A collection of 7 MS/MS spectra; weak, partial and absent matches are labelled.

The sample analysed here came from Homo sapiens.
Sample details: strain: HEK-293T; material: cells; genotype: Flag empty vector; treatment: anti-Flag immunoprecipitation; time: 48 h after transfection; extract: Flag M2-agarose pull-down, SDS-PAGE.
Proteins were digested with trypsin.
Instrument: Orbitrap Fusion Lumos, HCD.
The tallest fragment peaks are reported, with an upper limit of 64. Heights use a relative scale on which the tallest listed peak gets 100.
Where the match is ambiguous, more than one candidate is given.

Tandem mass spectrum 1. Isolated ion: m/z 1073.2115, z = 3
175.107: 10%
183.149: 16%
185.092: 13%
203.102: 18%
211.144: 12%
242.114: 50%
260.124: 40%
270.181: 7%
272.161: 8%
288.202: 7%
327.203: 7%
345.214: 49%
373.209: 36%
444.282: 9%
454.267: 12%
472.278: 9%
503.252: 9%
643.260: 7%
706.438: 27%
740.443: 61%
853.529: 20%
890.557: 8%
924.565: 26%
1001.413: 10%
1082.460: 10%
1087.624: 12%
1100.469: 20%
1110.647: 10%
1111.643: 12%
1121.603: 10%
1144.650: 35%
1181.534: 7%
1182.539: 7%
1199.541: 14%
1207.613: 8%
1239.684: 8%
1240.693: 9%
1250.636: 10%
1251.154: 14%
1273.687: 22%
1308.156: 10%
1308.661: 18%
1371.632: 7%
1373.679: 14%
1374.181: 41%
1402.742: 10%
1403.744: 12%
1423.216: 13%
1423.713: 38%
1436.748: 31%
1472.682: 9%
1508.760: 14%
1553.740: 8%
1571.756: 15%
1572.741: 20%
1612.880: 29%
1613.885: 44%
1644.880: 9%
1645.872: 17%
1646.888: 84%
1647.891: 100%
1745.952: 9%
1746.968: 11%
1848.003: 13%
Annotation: 288.202 y2 +LR; 706.438 y6; 890.557 y8 +AL; 1110.647 y10 +GY; 1239.684 y11 +E; 1402.742 y12 +Y; 1612.880 y14 +PI; 1250.636 y23++; 1308.156 y24++ +D; 1423.216 y26++ +VM; 203.102 b2 +TT; 260.124 b3 +G; 373.209 b4 +I; 472.278 b5 +V; 1373.679 b26++; 345.214 y6-NH3++; 185.092 b2-H2O; 242.114 b3-H2O; 454.267 b5-H2O; 175.107 a2; 444.282 a5; 270.181 internal GIV; 272.161 internal TGI; 503.252 internal PIYE; 1111.643 y10 isotope; 1240.693 y11 isotope; 1308.661 y24++ isotope; 1374.181 b26++ isotope; 1403.744 y12 isotope; 1423.713 y26++ isotope; 1613.885 y14 isotope
ID: TTGIVMDSGDGVTHIVPIYEGYALPHAILR plus a sodium ion in place of a proton (+21.982 Da), site not determined
Conf.: uncertain, 40%

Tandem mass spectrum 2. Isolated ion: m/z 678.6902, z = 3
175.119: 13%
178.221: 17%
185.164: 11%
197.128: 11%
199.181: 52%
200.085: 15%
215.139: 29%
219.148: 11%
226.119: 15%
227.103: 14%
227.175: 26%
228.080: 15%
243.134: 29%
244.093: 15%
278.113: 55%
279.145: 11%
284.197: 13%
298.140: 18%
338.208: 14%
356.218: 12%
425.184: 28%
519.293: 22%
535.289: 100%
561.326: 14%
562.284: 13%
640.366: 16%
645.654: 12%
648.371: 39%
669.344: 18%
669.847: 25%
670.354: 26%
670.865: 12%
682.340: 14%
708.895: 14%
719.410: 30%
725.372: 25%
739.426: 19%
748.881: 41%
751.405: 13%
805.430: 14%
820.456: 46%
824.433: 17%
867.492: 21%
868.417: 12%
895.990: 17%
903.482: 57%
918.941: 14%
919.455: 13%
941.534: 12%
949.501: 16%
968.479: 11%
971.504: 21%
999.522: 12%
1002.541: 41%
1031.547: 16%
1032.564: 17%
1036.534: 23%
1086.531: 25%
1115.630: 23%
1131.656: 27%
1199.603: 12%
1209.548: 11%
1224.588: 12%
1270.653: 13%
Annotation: 535.289 y5; 648.371 y6 +L; 719.410 y7 +A; 820.456 y8 +T; 949.501 y9 +E; 1036.534 y10 +S; 1224.588 y12 +GM; 227.175 b2 +II; 284.197 b3 +G; 640.366 b6 +LDQ; 739.426 b7 +V; 867.492 b9 +AG; 199.181 a2
ID: IIGLDQVAGMSETALP[+15.9949]GAFK
Conf.: favoured, 70%

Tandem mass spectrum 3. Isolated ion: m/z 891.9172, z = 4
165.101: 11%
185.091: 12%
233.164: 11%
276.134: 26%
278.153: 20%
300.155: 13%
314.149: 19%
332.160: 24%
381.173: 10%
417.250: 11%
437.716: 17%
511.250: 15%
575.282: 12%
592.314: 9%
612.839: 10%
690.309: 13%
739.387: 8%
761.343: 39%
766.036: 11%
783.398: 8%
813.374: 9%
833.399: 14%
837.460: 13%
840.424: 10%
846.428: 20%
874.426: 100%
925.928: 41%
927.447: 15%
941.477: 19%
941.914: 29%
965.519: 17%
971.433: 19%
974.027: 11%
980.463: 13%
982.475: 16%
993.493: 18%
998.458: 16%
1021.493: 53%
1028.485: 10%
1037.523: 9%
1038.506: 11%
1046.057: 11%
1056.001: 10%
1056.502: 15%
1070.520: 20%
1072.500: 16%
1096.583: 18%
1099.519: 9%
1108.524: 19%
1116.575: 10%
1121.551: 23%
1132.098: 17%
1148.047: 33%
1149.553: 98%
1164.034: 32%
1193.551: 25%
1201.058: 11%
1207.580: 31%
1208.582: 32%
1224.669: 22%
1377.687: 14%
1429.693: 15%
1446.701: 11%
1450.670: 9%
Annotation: 278.153 y2 +MK; 592.314 y5 +NSI; 739.387 y6 +F; 840.424 y7 +T; 941.477 y8 +T; 1070.520 y9 +E; 1207.580 y10 +H; 1377.687 y12 +GI; 690.309 b5; 761.343 b6 +A; 381.173 b6++; 874.426 b7 +L; 437.716 b7++; 1021.493 b8 +F; 511.250 b8++; 1149.553 b9 +Q; 575.282 b9++; 998.458 b17-H2O++; 846.428 a7; 993.493 a8; 1121.551 a9; 314.149 internal PSF-H2O; 332.160 internal PSF; 1208.582 y10 isotope
ID: FRC[+57.0215]PEALFQPSFLGM[+15.9949]ESC[+71.0371]GIHETTFNSIMK
Conf.: outside chance, 35%

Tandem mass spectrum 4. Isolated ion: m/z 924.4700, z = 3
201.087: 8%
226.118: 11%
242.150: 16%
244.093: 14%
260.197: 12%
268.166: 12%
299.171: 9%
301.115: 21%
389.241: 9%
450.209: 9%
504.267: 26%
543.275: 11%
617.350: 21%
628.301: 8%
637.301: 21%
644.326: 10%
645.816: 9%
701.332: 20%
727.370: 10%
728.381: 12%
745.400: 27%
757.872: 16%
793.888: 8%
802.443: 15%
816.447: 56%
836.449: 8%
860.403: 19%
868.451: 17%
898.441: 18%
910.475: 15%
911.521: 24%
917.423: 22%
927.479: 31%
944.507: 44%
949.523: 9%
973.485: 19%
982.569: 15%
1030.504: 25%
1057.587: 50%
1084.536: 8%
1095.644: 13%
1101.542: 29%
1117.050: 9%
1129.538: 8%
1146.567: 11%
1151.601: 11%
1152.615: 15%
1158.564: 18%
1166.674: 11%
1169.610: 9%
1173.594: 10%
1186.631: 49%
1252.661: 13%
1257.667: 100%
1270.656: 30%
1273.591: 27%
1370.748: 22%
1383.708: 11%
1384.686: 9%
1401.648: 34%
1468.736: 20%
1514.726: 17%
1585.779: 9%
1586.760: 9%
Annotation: 260.197 y2 +LK; 389.241 y3 +E; 504.267 y4 +D; 617.350 y5 +I; 745.400 y6 +Q; 816.447 y7 +A; 944.507 y8 +Q; 1057.587 y9 +L; 1186.631 y10 +E; 1257.667 y11 +A; 1370.748 y12 +I; 543.275 b5; 644.326 b6 +T; 917.423 b8 +TD[+57.0215]; 1030.504 b9 +L; 1158.564 b10 +Q; 1273.591 b11 +D; 637.301 b11++; 1401.648 b12 +Q; 701.332 b12++; 1514.726 b13 +I; 757.872 b13++; 1585.779 b14 +A; 728.381 y6-NH3; 927.479 y8-NH3; 1169.610 y10-NH3; 727.370 b7-H2O; 450.209 b8-H2O++; 628.301 b11-H2O++; 201.087 internal AE; 242.150 internal LQ; 244.093 internal QD
ID: KLDGETTD[+57.0215]LQDQIAELQAQIDELK
Conf.: outside chance, 35%
Next best: KLDGETTDLQD[+57.0215]QIAELQAQIDELK, outside chance, 35%

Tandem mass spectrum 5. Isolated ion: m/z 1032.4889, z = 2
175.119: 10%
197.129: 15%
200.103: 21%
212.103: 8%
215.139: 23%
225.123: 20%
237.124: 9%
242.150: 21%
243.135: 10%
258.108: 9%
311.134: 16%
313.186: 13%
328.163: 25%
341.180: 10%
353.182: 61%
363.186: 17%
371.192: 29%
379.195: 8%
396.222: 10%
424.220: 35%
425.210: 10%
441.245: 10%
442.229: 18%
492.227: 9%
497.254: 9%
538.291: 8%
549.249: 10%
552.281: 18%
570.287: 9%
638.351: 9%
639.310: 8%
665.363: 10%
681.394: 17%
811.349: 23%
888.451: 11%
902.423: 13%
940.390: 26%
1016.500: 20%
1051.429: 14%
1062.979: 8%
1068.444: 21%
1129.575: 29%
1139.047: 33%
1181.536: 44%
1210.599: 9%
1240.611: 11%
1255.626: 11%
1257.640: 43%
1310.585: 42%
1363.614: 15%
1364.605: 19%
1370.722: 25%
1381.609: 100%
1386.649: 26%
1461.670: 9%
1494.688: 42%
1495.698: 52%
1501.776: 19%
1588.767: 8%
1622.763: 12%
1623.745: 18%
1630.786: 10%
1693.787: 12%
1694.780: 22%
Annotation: 363.186 y3 +SEK; 549.249 y4 +E[+57.0215]; 811.349 y6 +DF; 940.390 y7 +E; 1068.444 y8 +Q; 1181.536 y9 +L; 1310.585 y10 +E; 1381.609 y11 +A; 1494.688 y12 +I; 1622.763 y13 +Q; 1693.787 y14 +A; 243.135 b2 +EL; 371.192 b3 +Q; 442.229 b4 +A; 570.287 b5 +Q; 1051.429 y8-NH3; 1363.614 y11-H2O; 1364.605 y11-NH3; 902.423 y15-H2O++; 225.123 b2-H2O; 353.182 b3-H2O; 424.220 b4-H2O; 425.210 b4-NH3; 552.281 b5-H2O; 665.363 b6-H2O; 215.139 a2; 200.103 internal QA; 242.150 internal LQ; 258.108 internal QE; 313.186 internal LQA; 328.163 internal QAQ; 441.245 internal LQAQ; 1495.698 y12 isotope; 1694.780 y14 isotope
ID: ELQAQIAELQEDFE[+57.0215]SEK
Conf.: uncertain, 50%
Next best: ELQAQIAELQED[+57.0215]FESEK, outside chance, 35%
Protein's organism: Homo sapiens

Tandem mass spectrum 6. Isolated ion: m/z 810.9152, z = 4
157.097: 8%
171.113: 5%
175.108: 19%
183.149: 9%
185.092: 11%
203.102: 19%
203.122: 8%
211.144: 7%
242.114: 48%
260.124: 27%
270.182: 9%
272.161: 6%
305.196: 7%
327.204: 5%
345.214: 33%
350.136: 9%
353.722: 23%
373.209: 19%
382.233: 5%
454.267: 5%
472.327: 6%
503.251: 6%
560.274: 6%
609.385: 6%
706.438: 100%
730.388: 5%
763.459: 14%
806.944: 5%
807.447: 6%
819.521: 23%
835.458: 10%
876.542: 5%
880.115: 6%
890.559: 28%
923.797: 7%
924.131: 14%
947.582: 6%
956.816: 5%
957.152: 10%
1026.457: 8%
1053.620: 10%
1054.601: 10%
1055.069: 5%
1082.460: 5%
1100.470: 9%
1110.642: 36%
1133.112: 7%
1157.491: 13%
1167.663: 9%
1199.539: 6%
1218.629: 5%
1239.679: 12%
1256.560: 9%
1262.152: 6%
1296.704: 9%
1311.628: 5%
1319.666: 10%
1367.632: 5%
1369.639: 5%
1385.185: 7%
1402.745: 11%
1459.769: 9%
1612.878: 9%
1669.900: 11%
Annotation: 472.327 y4; 609.385 y5 +H; 305.196 y5++; 706.438 y6 +P; 353.722 y6++; 819.521 y7 +L; 890.559 y8 +A; 1053.620 y9 +Y; 1110.642 y10 +G; 1296.704 y11 +E[+57.0215]; 1459.769 y12 +Y; 730.388 y12++; 1669.900 y14 +PI; 835.458 y14++; 1218.629 y22++; 1262.152 y23++ +S; 1319.666 y24++ +D; 880.115 y24+++; 923.797 y25+++ +M; 956.816 y26+++ +V; 203.102 b2 +TT; 260.124 b3 +G; 373.209 b4 +I; 185.092 b2-H2O; 242.114 b3-H2O; 454.267 b5-H2O; 175.108 a2; 345.214 a4; 157.097 internal GV; 171.113 internal GI; 183.149 internal PI-CO; 211.144 internal PI; 270.182 internal GIV; 272.161 internal TGI; 350.136 internal YE[+57.0215]; 560.274 internal PIYE[+57.0215]; 924.131 y25+++ isotope; 957.152 y26+++ isotope
ID: TTGIVMDSGDGVTHTVPIYE[+57.0215]GYALPHAILR
Conf.: uncertain, 60%
Next best: TTGIVMDSGDGVTH[+57.0215]TVPIYEGYALPHAILR, outside chance, 10%

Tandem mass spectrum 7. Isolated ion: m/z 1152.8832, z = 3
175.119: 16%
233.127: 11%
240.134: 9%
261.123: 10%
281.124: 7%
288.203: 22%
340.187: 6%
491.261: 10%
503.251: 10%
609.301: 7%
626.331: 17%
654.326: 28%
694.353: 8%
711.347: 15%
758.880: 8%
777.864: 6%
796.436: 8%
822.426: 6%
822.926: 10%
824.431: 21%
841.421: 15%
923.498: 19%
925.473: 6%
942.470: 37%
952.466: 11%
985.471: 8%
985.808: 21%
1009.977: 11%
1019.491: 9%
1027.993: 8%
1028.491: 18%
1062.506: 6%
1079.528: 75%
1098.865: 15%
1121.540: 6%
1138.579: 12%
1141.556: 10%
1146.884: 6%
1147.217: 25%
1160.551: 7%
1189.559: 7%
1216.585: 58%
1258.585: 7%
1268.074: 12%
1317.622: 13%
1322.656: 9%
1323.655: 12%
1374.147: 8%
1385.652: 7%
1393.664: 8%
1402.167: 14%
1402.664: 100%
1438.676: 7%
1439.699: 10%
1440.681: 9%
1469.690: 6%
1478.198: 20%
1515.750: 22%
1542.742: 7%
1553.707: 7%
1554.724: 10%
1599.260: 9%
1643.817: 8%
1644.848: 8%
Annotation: none made
ID: unknown